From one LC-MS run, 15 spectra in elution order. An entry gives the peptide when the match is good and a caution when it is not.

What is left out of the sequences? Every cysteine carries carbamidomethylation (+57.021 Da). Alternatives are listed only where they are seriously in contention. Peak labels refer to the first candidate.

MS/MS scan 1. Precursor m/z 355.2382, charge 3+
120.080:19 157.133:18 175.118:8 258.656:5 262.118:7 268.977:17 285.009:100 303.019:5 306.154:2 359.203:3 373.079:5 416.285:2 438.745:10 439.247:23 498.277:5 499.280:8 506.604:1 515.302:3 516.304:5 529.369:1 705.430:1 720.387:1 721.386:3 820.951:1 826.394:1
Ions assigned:
y4 416.285
y5 529.369
b7 705.430
b3-NH3 306.154
Best candidate: KGHLVLGLVK
ID confidence: good, 90%

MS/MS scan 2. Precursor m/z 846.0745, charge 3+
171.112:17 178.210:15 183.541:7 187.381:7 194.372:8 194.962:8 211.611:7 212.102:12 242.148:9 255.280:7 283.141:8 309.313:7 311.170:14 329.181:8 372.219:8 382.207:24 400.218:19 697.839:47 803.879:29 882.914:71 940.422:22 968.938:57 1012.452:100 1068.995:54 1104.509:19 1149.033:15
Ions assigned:
y13(2+) 697.839
y15(2+) 803.879
y17(2+) 882.914
y18(2+) 940.422
y19(2+) 968.938
y20(2+) 1012.452
y21(2+) 1068.995
y22(2+) 1104.509
b2 171.112
b3 242.148
b4 329.181
b5 400.218
b4-H2O 311.170
b5-H2O 382.207
Best candidate: AVASAISGDASPDVFNAASDRSNSAR
ID confidence: good, 90%

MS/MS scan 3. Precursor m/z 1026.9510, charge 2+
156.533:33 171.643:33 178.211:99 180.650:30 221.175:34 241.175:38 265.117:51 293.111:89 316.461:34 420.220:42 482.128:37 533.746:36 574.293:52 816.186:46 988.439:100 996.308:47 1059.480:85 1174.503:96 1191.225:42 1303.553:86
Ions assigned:
y5 574.293
y9 988.439
y10 1059.480
y11 1174.503
y12 1303.553
b2 293.111
a2 265.117
Best candidate: EYIACLEDAGNDQAAQER
ID confidence: good, 90%

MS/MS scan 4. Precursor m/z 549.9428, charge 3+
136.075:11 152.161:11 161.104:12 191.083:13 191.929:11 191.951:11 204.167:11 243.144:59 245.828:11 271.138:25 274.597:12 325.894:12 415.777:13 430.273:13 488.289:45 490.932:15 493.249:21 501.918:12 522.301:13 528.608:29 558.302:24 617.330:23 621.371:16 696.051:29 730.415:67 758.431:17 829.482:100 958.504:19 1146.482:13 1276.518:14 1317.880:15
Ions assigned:
y4 522.301
y5 621.371
y6 758.431
y8 958.504
a2 191.083
precursor-CH4SO(3+) 528.608
Best candidate: M[Oxidation]ASDLGVAEHVVFTR
ID confidence: good, 90%
Probably mixed in: GGGVVLEPIMK (2+), giving b4 271.138, y4 488.289, y5 617.330, y6 730.415, y7 829.482

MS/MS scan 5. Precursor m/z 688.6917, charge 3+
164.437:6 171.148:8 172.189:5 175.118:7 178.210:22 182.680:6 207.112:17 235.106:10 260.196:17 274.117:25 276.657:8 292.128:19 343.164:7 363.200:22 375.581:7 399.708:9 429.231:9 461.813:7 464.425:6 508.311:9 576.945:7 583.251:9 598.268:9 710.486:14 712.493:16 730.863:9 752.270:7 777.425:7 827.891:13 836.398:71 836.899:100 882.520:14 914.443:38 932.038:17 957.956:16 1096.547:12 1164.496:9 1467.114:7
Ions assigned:
y1 175.118
y5 598.268
y11 1096.547
b6(2+) 343.164
b7(2+) 399.708
Best candidate: RDGDQILAVIAGSAVNHDGR
ID confidence: good, 90%

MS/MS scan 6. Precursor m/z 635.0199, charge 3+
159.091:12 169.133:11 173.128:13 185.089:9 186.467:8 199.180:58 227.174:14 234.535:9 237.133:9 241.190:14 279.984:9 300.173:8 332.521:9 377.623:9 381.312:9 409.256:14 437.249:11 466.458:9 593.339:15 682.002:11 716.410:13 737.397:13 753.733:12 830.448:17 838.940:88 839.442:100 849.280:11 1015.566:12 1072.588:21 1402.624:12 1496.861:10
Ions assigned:
y6 716.410
y7 830.448
y9 1015.566
y10 1072.588
y11(2+) 593.339
y16(2+) 838.940
b2 227.174
a2 199.180
y16(2+)+i 839.442
Best candidate: LIGFSAELGGKNPMIVTR
ID confidence: good, 90%

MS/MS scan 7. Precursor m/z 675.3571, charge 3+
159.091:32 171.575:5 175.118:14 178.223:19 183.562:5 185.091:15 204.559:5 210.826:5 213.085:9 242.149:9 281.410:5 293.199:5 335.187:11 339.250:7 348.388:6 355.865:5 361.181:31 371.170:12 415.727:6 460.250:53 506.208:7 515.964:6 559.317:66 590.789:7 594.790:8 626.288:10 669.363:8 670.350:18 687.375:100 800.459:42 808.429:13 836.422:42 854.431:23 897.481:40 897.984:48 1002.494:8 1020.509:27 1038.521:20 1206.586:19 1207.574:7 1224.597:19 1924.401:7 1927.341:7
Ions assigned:
y1 175.118
y3 361.181
y4 460.250
y5 559.317
y6 687.375
y7 800.459
y16(2+) 897.481
b8 854.431
b10 1038.521
b11 1224.597
y6-NH3 670.350
y6-H2O(2+) 335.187
b2-H2O 213.085
b6-H2O 626.288
b8-H2O 836.422
b10-H2O 1020.509
b11-H2O 1206.586
b11-NH3 1207.574
internal PS 185.091
internal LQ 242.149
internal PSW 371.170
immonium W 159.091
y16(2+)+i 897.984
Best candidate: ETAGERPIPSWLQVVGER
ID confidence: firm, 99%

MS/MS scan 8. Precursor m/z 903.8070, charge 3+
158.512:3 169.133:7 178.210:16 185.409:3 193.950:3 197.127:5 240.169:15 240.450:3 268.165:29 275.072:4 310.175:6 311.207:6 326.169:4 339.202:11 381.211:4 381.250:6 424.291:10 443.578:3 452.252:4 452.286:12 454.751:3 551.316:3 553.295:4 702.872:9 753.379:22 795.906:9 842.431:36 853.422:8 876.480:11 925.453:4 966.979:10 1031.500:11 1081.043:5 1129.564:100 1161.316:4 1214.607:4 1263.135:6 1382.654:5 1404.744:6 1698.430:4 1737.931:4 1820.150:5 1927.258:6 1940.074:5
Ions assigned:
y2 310.175
y3 381.211
y4 452.252
y5 551.316
y8 876.480
y13 1404.744
y13(2+) 702.872
y15(2+) 795.906
y16(2+) 853.422
y18(2+) 966.979
y19(2+) 1031.500
y20(2+) 1081.043
y21(2+) 1129.564
y23(2+) 1214.607
y24(2+) 1263.135
y24(3+) 842.431
b4 339.202
b5 452.286
a4 311.207
a5 424.291
internal PV-CO 169.133
internal PV 197.127
internal PGI 268.165
internal PVE 326.169
internal PVENL 553.295
Best candidate: LAPGIPVENLDADAVSRDPEVVAAYK
ID confidence: firm, 99%

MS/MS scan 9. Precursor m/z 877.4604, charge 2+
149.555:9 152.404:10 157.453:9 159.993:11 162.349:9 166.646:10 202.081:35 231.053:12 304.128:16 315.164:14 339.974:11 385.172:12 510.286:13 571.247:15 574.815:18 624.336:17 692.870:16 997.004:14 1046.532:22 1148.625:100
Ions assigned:
y4 510.286
y6 624.336
y11 1148.625
y11(2+) 574.815
b2 202.081
b3 315.164
b4-NH3 385.172
Best candidate: SNLSGFPSVQLGGSYLK
ID confidence: good, 90%

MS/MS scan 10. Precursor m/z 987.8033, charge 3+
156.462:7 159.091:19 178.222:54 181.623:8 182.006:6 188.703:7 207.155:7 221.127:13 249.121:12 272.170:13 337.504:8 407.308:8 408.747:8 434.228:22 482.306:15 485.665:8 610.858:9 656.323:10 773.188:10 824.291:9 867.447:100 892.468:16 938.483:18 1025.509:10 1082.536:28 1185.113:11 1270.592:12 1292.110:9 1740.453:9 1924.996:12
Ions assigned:
y2 272.170
y4 482.306
y7 867.447
y7(2+) 434.228
y8 938.483
y9 1025.509
y10 1082.536
y12 1270.592
b2 249.121
a2 221.127
immonium W 159.091
Best candidate: TFNPGEQVTTEVTWTGMGSAPQCPLPR
ID confidence: good, 90%

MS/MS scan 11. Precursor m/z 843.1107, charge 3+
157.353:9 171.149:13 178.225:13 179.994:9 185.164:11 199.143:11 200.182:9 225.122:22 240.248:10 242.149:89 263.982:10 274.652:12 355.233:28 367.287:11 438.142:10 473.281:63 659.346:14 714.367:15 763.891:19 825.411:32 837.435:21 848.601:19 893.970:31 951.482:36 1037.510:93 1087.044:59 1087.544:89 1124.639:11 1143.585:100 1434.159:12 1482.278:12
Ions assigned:
y4 473.281
y12(2+) 714.367
y13(2+) 763.891
y14(2+) 837.435
y15(2+) 893.970
y16(2+) 951.482
y18(2+) 1037.510
y19(2+) 1087.044
y20(2+) 1143.585
b2 242.149
b3 355.233
b2-NH3 225.122
y19(2+)+i 1087.544
Best candidate: IQLVGDDLFVTNPERLEDGIQR
ID confidence: good, 90%

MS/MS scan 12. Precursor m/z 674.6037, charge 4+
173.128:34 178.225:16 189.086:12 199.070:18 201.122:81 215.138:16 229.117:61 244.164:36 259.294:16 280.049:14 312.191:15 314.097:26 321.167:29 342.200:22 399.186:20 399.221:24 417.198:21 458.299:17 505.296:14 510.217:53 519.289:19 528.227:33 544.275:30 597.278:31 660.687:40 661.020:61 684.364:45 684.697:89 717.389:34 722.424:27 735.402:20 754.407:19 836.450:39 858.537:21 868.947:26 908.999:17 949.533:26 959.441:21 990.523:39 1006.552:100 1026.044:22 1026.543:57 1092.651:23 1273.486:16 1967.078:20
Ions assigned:
y2 244.164
y5 519.289
y8 858.537
y10 1092.651
y13(2+) 722.424
y16(2+) 908.999
y17(2+) 990.523
y17(3+) 660.687
y18(2+) 1026.044
y18(3+) 684.364
y19(3+) 717.389
b2-H2O 199.070
b3-H2O 314.097
b5-H2O 528.227
a2 189.086
internal LTP 312.191
internal SDLT 417.198
y17(3+)+i 661.020
y18(3+)+i 684.697
Best candidate: ESDLTVAYNQMHLTPHLLIFGAPK
ID confidence: good, 90%

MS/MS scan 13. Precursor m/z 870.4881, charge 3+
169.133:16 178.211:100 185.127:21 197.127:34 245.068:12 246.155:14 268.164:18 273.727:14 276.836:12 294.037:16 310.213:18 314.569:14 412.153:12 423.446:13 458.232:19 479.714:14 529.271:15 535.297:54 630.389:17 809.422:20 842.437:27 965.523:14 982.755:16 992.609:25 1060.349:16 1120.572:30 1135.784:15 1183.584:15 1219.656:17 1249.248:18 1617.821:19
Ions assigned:
y5 535.297
y11 1120.572
y16 1617.821
y16(2+) 809.422
b2 185.127
b10 992.609
internal PVA 268.164
internal PVI 310.213
Best candidate: LALQTGVPVIPVAMVGTDVVNPPGHK
ID confidence: tentative, 60%
Close rivals: other (tentative, 40%)

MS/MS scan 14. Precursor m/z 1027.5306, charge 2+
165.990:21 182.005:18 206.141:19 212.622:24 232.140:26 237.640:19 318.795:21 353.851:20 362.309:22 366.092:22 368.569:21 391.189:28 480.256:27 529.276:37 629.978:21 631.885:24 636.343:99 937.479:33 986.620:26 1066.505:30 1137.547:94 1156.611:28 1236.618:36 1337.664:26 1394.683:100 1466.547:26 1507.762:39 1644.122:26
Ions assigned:
y2 232.140
y4 480.256
y6 636.343
y9 937.479
y10 1066.505
y11 1137.547
y12 1236.618
y13 1337.664
y14 1394.683
y15 1507.762
b6-H2O 529.276
Best candidate: LGFTGALGTVAESVDGVFTGR
ID confidence: firm, 99%

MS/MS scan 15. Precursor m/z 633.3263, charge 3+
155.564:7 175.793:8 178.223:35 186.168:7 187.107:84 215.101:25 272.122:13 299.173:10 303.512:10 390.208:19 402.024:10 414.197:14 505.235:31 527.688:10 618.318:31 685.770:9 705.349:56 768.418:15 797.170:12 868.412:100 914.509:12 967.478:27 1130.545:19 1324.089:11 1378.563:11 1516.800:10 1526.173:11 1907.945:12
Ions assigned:
y3 390.208
y4 505.235
y5 618.318
y6 705.349
y7 868.412
y8 967.478
y9 1130.545
b2 215.101
b3 272.122
b5 414.197
b9 768.418
a2 187.107
Best candidate: DVGAAVLAAYVYSLDNTR
ID confidence: firm, 99%

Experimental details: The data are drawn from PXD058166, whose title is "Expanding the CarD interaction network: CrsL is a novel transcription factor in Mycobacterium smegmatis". The sample comes from Mycolicibacterium smegmatis. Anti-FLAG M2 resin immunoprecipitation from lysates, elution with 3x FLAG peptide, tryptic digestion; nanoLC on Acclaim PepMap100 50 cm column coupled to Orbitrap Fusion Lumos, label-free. The sample: material: cells; genotype: wild type (untagged); time: stationary phase (24 h); medium: Middlebrook 7H9 with 0.2% glycerol and 0.05% Tween 80; extract: anti-FLAG immunoprecipitation eluate. Digested with trypsin. MS instrument: Orbitrap Fusion Lumos | fragmentation: HCD.